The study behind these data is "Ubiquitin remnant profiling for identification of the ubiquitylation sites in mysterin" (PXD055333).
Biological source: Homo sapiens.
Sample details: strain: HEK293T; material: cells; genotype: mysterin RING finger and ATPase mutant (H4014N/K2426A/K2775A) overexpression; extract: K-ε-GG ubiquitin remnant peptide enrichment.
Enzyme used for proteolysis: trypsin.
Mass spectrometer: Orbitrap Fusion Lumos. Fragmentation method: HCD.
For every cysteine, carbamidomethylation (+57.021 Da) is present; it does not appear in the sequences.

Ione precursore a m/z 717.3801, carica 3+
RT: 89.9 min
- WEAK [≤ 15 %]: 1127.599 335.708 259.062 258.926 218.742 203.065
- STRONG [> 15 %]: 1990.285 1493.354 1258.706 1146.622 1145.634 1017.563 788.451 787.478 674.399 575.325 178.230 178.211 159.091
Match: SDVWSFGILQTELVTK[GG]GR (strong)
PTMs: a diglycine remnant of ubiquitin on K16 | Formula: C96H152N26O30 | Theoretical neutral mass: 2149.1168 Da | Observed mass: 2149.118 Da
Labelled peaks:
159.091	imm(W)
203.065	b2
575.325	y4
674.399	y5
787.478	y6
788.451	y13^2
1017.563	y8
1127.599	y9-H2O
1145.634	y9
1258.706	y10